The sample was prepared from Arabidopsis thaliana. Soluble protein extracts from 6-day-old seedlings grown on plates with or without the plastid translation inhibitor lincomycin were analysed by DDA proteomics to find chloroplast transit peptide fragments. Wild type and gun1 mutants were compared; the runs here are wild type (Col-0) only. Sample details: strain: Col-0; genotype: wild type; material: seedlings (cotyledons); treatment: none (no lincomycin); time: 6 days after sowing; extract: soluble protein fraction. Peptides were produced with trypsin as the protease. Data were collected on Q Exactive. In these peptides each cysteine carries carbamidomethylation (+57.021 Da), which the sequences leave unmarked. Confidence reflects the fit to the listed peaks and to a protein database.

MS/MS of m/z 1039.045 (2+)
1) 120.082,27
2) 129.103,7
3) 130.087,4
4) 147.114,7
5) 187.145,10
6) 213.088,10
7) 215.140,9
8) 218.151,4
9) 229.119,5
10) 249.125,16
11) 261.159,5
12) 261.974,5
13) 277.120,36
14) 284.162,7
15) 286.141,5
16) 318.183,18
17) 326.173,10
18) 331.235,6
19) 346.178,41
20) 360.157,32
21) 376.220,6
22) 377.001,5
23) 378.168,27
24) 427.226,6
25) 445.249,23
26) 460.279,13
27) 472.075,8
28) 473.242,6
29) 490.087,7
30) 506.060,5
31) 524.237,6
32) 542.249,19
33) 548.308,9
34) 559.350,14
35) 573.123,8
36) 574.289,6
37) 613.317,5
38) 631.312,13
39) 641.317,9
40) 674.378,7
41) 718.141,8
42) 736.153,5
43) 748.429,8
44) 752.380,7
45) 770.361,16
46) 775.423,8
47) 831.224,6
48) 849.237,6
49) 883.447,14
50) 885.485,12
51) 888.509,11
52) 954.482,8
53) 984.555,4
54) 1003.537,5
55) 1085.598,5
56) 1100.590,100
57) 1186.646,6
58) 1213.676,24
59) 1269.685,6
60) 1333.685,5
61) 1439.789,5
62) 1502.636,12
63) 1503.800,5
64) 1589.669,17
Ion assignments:
| m/z | ion |
|---|---|
| 147.114 | y1 +K |
| 376.220 | y3 +TQ |
| 548.308 | y5 +TA |
| 748.429 | y7 +SI |
| 885.485 | y8 +H |
| 984.555 | y9 +V |
| 1085.598 | y10 +T |
| 1186.646 | y11 +T |
| 1333.685 | y12 +M[Oxidation] |
| 1503.800 | y14 +GL |
| 346.178 | b3 +[Formyl]-FGI |
| 445.249 | b4 +V |
| 574.289 | b5 +E |
| 631.312 | b6 +G |
| 129.103 | y1-H2O |
| 130.087 | y1-NH3 |
| 1269.685 | y12-CH4SO |
| 1439.789 | y14-CH4SO |
| 318.183 | a3 |
| 286.141 | int(VEG) |
| 120.082 | immonium F |
Plausible peptides:
* [Formyl]-FGIVEGLM[Oxidation]TTVHSITATQK (85%)
Theoretical neutral mass: 2076.0561 Da; Matched intensity: 29%; Backbone bonds with an ion: 13 of 18; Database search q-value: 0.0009; Observed mass: 2076.075 Da